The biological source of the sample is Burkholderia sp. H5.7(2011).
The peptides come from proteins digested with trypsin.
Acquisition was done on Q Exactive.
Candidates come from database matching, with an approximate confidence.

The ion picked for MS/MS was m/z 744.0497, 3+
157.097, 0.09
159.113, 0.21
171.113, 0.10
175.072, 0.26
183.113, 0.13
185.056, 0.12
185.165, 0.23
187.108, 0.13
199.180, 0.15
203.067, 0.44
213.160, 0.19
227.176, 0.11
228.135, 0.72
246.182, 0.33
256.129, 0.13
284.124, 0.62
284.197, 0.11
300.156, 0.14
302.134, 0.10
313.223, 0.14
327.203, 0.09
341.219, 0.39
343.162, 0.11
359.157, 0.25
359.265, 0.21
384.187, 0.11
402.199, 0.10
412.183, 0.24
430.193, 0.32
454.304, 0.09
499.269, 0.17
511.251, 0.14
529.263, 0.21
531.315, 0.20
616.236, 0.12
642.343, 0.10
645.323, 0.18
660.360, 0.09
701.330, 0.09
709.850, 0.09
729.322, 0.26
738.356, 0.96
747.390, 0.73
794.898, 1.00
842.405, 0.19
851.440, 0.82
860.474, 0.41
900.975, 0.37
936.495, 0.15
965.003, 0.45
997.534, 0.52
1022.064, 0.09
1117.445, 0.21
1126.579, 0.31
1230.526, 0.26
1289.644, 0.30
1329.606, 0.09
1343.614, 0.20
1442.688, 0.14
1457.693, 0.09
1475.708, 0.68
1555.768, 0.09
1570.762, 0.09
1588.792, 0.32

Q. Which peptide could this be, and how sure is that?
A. DSVGAVILGEYEHISEGDIVK
Chance of being right: 0.99

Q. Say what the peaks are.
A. 794.898 = y14^2; 738.356 = y13^2; 851.440 = y15^2; 747.390 = y7; 228.135 = int. VGA; 1475.708 = y13; 284.124 = b3-H2O; 997.534 = y9; 965.003 = y18^2; 203.067 = b2; 860.474 = y8; 341.219 = int. GAVI; 900.975 = y16^2; 246.182 = y2; 430.193 = b5; 1588.792 = y14; 1126.579 = y10; 1289.644 = y11; 175.072 = a2; 359.157 = b4; 412.183 = b5-H2O; 185.165 = int. VI-CO; 359.265 = y3; 529.263 = b6; 159.113 = int. SV-CO; 531.315 = y5; 213.160 = int. VI; 645.323 = y11^2; 499.269 = y9^2; 199.180 = int. IL-CO; 936.495 = y17^2; 511.251 = b6-H2O; 300.156 = int. LGE; 187.108 = int. SV; 185.056 = b2-H2O; 284.197 = int. AVI; 227.176 = int. IL; 171.113 = int. AV; 402.199 = a5; 302.134 = b3; 642.343 = b7; 1457.693 = y13-H2O; 660.360 = y6; 327.203 = int. VGAV; 701.330 = y12-NH3^2; 709.850 = y12^2; 157.097 = int. VG

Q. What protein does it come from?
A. ATP synthase subunit alpha (atpA, A0AA88ZC54, Burkholderia cepacia), residues 69 to 89; it is shared, with other genes numbering 1.